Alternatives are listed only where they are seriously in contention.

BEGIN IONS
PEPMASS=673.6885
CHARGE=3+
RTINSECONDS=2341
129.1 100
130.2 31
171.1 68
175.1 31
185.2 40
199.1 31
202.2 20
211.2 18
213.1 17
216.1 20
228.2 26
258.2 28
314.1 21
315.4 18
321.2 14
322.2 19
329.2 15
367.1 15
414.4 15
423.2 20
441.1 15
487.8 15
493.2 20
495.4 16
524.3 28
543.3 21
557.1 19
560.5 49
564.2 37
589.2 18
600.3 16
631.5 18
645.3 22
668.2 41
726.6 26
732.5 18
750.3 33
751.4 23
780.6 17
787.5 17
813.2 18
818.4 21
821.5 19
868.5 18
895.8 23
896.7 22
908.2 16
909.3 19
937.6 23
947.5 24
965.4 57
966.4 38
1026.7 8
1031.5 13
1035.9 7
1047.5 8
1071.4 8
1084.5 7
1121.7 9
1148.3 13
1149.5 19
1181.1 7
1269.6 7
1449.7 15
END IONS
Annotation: y1-H2O 129.1 | y2-H2O 216.1 | b2 228.2 | y3 321.2 | b3 329.2 | y5 493.2 | a5 543.3 | y6 564.2 | b12++ 600.3 | b6 668.2 | y7 750.3 | y8 821.5 | b8 868.5 | y9 908.2 | y10 965.4 | y10 isotope 966.4 | y11-NH3 1047.5 | b13 1269.6
Suggested sequence: INTNKPLSSVGSAWATASSK
Confidence: 99%
Mods: none | Monoisotopic mass: 2018.0433 Da | Precursor mass error: +0.2 ppm | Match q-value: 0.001 | Order taken from the database: I1-N2, N4-P6, L7-S8, S9-V10, T16-A17, S18-K20

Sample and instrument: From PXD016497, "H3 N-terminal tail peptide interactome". Origin (species): Xenopus laevis. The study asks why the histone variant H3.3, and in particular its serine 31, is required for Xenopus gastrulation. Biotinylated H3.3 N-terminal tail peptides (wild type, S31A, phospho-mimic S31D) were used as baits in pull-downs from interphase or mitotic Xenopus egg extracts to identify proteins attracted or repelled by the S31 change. Conditions of this sample: material: egg extract; extract: biotinylated H3.3 N-terminal tail peptide pull-down, streptavidin beads. Proteolytic enzyme: trypsin. Precursors were fragmented using HCD; instrument: Orbitrap Fusion. Low-resolution MS/MS; allow 0.5 m/z on fragment masses.